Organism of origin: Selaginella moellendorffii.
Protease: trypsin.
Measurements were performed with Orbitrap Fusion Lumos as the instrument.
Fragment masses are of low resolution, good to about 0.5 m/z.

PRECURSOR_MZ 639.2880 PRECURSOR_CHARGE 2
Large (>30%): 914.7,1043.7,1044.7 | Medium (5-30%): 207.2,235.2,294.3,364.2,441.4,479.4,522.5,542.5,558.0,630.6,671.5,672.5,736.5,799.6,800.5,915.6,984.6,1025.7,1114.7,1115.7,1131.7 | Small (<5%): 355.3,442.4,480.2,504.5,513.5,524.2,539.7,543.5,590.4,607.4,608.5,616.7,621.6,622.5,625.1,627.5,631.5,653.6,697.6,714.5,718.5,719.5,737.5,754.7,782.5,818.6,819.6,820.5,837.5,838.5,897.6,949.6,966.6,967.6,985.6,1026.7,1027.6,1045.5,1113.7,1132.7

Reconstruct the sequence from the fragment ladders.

With a charge of 2+, the precursor at m/z 639.2880 amounts to 1276.561 Da as a neutral molecule.

From a start of water plus a proton (19.018), the y ions read from the C-terminal end:
y2 294.3: +275.3 = possibly F + K/Q, or K/Q + M(+15.99) (order not shown)
y3 441.4: +147.1 = F
y4 542.5: +101.1 = T
y5 671.5: +129.0 = E
y6 799.6: +128.1 = K/Q
y7 914.7: +115.1 = D
y8 1043.7: +129.0 = E
y9 1114.7: +71.0 = A
Difference between MH+ and the last y ion: 162.9 = Y

b ions: N-terminus first, starting mass one proton (1.007):
b(n) 235.2: +234.2 = unidentified residues
b(n) 364.2: +129.0 = E
b(n) 479.4: +115.2 = D
b(n) 607.4: +128.0 = K/Q
b(n) 736.5: +129.1 = E
b(n) 837.5: +101.0 = T
b(n) 984.6: +147.1 = F
b(n) 1131.7: +147.1 = F
From the final b ion to the full peptide (MH+, water subtracted): 127.9 = K/Q

So the match is YAEDQETFFK, and its mass works out to 1276.561 Da. The ladders do not distinguish K from Q.

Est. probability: 99%
Identified fragments: 1043.7 y_8, 914.7 y_7, 1044.7 y_8 13C, 630.6 prec-H2O^2, 799.6 y_6, 1114.7 y_9, 915.6 y_7 13C, 542.5 y_4, 671.5 y_5, 235.2 b_2, 441.4 y_3, 479.4 b_4, 800.5 y_6 13C, 1115.7 y_9 13C, 207.2 a_2, 1131.7 b_9, 364.2 b_3, 736.5 b_6, 294.3 y_2, 1025.7 y_8-H2O, 522.5 y_8^2, 984.6 b_8, 558.0 y_9^2, 672.5 y_5 13C, 819.6 b_7-H2O, 607.4 b_5, 1132.7 b_9 13C, 543.5 y_4 13C, 837.5 b_7, 1113.7 b_9-H2O, 782.5 y_6-NH3, 966.6 b_8-H2O, 985.6 b_8 13C, 442.4 y_3 13C, 719.5 b_6-NH3, 838.5 b_7 13C, 608.5 b_5 13C, 480.2 b_4 13C, 737.5 b_6 13C